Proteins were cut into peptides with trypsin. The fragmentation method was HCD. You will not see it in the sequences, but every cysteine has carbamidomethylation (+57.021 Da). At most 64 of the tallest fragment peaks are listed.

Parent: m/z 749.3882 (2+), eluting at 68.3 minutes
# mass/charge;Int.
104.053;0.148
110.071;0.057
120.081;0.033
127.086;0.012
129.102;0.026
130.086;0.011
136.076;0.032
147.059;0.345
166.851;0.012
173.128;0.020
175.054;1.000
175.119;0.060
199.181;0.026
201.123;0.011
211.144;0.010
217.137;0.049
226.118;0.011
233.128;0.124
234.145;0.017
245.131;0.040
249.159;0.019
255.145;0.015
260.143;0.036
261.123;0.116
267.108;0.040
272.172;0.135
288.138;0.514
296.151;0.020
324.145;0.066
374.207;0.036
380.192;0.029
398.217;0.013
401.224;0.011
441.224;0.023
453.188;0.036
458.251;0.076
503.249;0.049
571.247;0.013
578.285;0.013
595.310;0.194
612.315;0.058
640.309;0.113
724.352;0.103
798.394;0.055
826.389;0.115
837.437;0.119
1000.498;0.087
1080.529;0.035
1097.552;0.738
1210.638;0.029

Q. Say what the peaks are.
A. y1 = 175.119, y2 = 272.172, y3 = 458.251, y4 = 595.310, y5 = 724.352, y6 = 837.437, y7 = 1000.498, y8 = 1097.552, y9 = 1210.638, b1 = 175.054, b2 = 288.138, b3 = 401.224, y2-NH3 = 255.145, y3-NH3 = 441.224, y4-NH3 = 578.285, y8-NH3 = 1080.529, a1 = 147.059, a2 = 260.143, internal-IP = 211.144, internal-PY-CO = 233.128, internal-PY = 261.123, internal-EH = 267.108, internal-HW-CO = 296.151, internal-HW = 324.145, internal-IPY = 374.207, internal-IEH = 380.192, internal-EHW = 453.188, internal-PYIE = 503.249, internal-PYIEH = 640.309, internal-PYIEHW = 826.389, imm. M = 104.053, imm. H = 110.071, imm. Y = 136.076

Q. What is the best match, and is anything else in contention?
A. (+43.01)-MLIPYIEHWPR (confidence 99%)

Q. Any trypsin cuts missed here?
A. Count: 0.

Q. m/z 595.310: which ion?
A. Ion: y4. m/z: 595.310. Corresponds to the last 4 residues (HWPR), charge 1+.

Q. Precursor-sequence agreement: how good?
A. m/z (calc) = 749.3872; error = +1.3 ppm.

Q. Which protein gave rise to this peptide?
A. Ubiquinone biosynthesis protein COQ9, mitochondrial (COQ9, O75208), residues 192 to 202.